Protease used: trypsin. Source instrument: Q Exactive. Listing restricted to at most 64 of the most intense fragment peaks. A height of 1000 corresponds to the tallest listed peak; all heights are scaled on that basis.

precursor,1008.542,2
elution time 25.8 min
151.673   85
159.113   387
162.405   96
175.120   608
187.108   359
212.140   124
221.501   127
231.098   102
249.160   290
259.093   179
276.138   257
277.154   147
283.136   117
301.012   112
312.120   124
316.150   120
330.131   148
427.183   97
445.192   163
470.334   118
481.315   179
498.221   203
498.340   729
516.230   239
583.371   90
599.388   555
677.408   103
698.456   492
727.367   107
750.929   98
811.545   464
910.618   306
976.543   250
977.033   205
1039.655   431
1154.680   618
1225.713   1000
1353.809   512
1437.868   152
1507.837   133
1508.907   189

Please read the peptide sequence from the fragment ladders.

Given a precursor m/z of 1008.542 and a charge of 2+, the neutral mass equals 2015.069 Da.

y ions read from the C-terminal end; the starting point is water plus a proton (19.018):
y1 175.120: +156.102 = R
y? 498.340: +323.220 = an unassigned stretch
y? 599.388: +101.048 = T
y? 698.456: +99.068 = V
y? 811.545: +113.089 = L/I
y? 910.618: +99.073 = V
y? 1039.655: +129.037 = E
y? 1154.680: +115.025 = D
y? 1225.713: +71.033 = A
y? 1353.809: +128.096 = K
Spacing between the final y ion and MH+: 662.27 = an unassigned stretch

b ladder from the N-terminus, baseline proton = 1.007:
b2 187.108: +186.101 = a gap that could be S + V
b3 316.150: +129.042 = E
b4 445.192: +129.042 = E
b5 516.230: +71.038 = A

Across the two ladders, b 516.230 to the complement of y 1353.809: 147.05 = M(+15.99)

Combined: <gap 186.101>EEAM(ox)KADEVLVT<gap 323.220>R. These steps give only the mass of each gap. L = Leu or Ile.

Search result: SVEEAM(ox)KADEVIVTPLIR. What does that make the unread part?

186.101 = SV (calculated 186.100)
323.220 = PLI (calculated 323.221)
Peptide mass: 2015.061 Da (calculated).

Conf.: firm
Annotated peaks:
mz,ion
175.12,y1
498.34,y4
599.39,y5
698.46,y6
811.55,y7
910.62,y8
1039.66,y9
1154.68,y10
1225.71,y11
1353.81,y12
677.41,y12(2+)
750.93,y13(2+)
187.11,b2
316.15,b3
445.19,b4
516.23,b5
481.32,y4-17
427.18,b4-18
498.22,b5-18
727.37,b7-64
159.11,a2
976.54,p-64(2+)
231.10,internal-EE-28
259.09,internal-EE
276.14,internal-M(ox)K
312.12,internal-EEA-18
330.13,internal-EEA